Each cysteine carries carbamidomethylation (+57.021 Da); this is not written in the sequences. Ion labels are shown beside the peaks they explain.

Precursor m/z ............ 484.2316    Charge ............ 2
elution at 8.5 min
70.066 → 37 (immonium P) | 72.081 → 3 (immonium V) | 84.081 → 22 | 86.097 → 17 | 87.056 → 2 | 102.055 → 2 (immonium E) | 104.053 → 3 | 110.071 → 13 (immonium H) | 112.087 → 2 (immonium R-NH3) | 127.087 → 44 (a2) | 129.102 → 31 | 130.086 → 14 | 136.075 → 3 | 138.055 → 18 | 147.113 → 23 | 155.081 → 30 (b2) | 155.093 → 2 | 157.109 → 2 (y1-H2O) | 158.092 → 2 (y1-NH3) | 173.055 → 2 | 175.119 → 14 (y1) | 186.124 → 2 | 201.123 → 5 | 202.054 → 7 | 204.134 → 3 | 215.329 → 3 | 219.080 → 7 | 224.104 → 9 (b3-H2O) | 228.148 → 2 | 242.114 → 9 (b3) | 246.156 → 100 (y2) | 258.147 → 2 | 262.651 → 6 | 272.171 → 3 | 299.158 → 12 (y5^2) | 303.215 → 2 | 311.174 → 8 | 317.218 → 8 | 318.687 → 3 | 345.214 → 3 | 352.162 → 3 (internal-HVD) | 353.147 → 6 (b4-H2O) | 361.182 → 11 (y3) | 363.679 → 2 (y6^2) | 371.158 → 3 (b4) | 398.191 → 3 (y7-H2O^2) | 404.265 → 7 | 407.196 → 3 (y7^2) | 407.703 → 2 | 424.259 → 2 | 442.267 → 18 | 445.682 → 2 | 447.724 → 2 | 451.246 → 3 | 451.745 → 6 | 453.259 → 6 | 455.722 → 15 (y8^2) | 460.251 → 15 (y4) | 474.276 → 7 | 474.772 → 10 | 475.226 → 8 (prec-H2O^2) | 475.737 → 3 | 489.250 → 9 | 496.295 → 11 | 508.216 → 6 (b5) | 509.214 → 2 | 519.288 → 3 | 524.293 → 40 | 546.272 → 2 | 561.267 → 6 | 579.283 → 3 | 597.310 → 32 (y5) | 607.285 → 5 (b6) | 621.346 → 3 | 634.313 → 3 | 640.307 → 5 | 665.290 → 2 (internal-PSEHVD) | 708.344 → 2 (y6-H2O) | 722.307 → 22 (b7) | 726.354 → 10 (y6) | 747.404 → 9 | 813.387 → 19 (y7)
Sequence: GPSEHVDAR (near certain, 99%)
Calculated mass: 966.4519 Da
Error: -3.4 ppm
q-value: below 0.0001
Source protein: Fascin-like domain-containing protein (100120455, A0A7M7G902)
Position in protein: 186-194
Organism: Nasonia vitripennis
Further peaks fit a co-eluting peptide: AM[+15.9949]LDDTRK [z=2] - 147.11 = y1, 219.08 = b2, 303.22 = y2, 404.27 = y3, 519.29 = y4, 634.31 = y5, 747.40 = y6

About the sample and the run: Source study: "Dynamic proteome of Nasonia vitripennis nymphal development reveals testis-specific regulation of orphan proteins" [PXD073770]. Taxonomy: Nasonia vitripennis. The proteins underwent trypsin digestion. Instrument: Q Exactive HF.